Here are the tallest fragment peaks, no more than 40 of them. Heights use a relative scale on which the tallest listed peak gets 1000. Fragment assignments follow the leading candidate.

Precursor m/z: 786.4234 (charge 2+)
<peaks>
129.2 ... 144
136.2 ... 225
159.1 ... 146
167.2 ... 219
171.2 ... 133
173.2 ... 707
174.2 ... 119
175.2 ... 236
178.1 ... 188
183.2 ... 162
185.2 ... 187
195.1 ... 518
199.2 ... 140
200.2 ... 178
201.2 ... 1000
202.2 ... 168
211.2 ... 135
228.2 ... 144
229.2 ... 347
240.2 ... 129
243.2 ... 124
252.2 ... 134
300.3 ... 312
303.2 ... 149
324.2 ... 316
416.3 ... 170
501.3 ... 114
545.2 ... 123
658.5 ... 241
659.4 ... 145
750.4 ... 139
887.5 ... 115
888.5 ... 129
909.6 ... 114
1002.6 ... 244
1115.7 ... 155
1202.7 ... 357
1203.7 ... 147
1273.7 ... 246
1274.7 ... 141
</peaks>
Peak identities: 175.2: y1+; 303.2: y2+; 416.3: y3+; 545.2: y4+; 658.5: y5+; 887.5: y7+; 501.3: y8++; 201.2: b2+; 300.3: b3+; 183.2: b2-H2O+; 173.2: a2+
First choice: SLVASLNNDLEIQR
Match probability: 99%
Alternative assignments: none close
PTMs: none
Elemental formula: C66H114N20O24
Error: +0.5 ppm
Cleavages seen: 9 of 13
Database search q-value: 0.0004
Protein match: Kinectin isoform X1 (LOC409414, A0A7M7L2R2)
Termini: one end was not made by the enzyme
Order not shown by the fragments: S1-L2, A4-L6, N8-D9

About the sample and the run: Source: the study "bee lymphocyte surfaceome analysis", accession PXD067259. The sample was prepared from Apis mellifera. Recorded for this sample: material: hemocytes; extract: cell-surface tryptic shaving peptides. Protease for the digest: trypsin. Data were collected with HCD fragmentation on Orbitrap Exploris 240. Low-resolution MS/MS; allow 0.5 m/z on fragment masses.